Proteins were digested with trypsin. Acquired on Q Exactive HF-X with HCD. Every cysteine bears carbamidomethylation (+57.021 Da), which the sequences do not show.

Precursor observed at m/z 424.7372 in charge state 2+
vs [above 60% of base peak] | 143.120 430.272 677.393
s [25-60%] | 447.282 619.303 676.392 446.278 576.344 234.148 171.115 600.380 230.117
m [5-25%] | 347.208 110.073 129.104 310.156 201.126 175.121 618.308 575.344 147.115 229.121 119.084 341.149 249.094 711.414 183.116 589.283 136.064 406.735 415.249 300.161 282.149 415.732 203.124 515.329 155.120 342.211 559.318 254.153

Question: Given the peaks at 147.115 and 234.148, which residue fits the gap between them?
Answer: The step is 87.033; serine (S) has residue mass 87.032 and matches it.

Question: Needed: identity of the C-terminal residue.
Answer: That is lysine (K).

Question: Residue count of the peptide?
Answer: Residues: 8.

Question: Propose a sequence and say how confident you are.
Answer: M(ox)TGIPVSK, 0.99

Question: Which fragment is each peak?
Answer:
147.115,y1
234.148,y2
430.272,y4
600.380,y6
249.094,b2
129.104,y1-H2O
342.211,y7-H2O²⁺
415.732,p-H2O²⁺